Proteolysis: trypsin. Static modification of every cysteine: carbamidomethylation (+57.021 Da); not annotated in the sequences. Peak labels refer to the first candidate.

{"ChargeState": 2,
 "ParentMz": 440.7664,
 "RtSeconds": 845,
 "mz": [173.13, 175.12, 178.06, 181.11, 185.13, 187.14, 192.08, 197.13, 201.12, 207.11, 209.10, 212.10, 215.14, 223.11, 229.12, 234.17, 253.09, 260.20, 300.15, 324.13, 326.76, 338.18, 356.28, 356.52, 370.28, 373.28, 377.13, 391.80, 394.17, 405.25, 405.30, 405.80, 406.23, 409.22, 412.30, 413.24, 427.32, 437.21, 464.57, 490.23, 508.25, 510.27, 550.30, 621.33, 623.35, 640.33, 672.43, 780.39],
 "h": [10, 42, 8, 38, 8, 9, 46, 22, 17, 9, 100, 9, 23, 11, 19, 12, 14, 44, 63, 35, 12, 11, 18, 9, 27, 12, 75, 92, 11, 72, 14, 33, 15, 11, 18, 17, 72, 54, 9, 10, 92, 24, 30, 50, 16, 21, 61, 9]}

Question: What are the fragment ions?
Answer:
- y2, 260.20
- y3, 373.28
- y6, 672.43
- y7++, 405.25
- b2, 209.10
- b3, 324.13
- b4, 437.21
- b5, 508.25
- b6, 621.33
- a2, 181.11
- internal DIA, 300.15
- internal DIAL, 413.24

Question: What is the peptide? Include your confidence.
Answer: AHDIALLK [confident, 99%]

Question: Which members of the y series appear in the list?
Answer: y2, y3, y6 and y7.

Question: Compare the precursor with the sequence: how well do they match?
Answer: theoretical_mz=440.7662; error=+0.5 ppm.

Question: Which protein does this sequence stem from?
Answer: Probable threonine protease PRSS50 (PRSS50, M3YUP0, Mustela putorius), residues 220 to 227.